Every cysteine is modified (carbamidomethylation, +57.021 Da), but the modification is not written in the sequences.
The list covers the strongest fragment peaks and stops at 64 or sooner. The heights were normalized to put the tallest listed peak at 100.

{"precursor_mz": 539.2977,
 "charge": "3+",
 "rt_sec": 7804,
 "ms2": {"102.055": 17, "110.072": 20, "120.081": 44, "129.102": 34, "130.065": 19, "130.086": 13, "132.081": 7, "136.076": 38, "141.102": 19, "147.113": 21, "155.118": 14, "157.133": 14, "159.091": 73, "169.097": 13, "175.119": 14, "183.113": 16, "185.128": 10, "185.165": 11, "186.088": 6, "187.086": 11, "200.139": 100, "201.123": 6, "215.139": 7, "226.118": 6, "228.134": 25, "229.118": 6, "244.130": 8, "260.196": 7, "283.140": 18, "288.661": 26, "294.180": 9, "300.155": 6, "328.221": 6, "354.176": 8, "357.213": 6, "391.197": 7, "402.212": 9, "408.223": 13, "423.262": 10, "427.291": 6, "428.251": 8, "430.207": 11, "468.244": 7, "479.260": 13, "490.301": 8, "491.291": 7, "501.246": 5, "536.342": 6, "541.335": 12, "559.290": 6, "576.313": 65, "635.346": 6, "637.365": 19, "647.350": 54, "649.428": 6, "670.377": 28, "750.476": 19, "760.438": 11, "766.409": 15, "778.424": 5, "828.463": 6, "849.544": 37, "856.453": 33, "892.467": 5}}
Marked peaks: [(147.113, "y1+ +K"), (294.180, "y2+ +F"), (408.223, "y3+ +N"), (479.260, "y4+ +A"), (576.313, "y5+ +P"), (288.661, "y5++"), (647.350, "y6+ +A"), (760.438, "y7+ +I"), (244.130, "b2+ +KD"), (357.213, "b3+ +L"), (428.251, "b4+ +A"), (541.335, "b5+ +L"), (670.377, "b6+ +E"), (856.453, "b7+ +W"), (129.102, "y1-H2O+"), (130.086, "y1-NH3+"), (391.197, "y3-NH3+"), (559.290, "y5-NH3+"), (226.118, "b2-H2O+"), (828.463, "a7+"), (141.102, "AP-CO internal"), (157.133, "LA-CO internal"), (169.097, "AP internal"), (185.128, "LA internal"), (186.088, "AN internal"), (201.123, "DL-CO internal"), (229.118, "DL internal"), (283.140, "PAN internal"), (300.155, "DLA internal"), (354.176, "APAN internal"), (430.207, "PANF internal"), (102.055, "E immonium"), (120.081, "F immonium"), (159.091, "W immonium")]
Possible identities:
1) KDLALEWIAPANFK (secure, 99%)
Modifications: none
Elemental formula: C77H118N18O20
Mass error: -3.5 ppm
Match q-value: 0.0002
Observed mass: 1614.871 Da
Order not fixed by the main ion series: K1-D2

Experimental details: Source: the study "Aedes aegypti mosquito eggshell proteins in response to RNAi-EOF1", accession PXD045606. organism=Aedes aegypti aegypti. Aedes aegypti females were injected with dsRNA against eggshell organizing factor 1 (EOF1) or a firefly luciferase control, then blood fed. Eggshells from mature follicles were isolated and their proteins compared by proteomics to find proteins changed by EOF1 knockdown. Experimental condition: material: eggshell from mature ovarian follicles; extract: 6 M guanidine hydrochloride extraction, gel band; time: 4 days after blood meal. The protease here was trypsin. Recorded on Q Exactive Plus.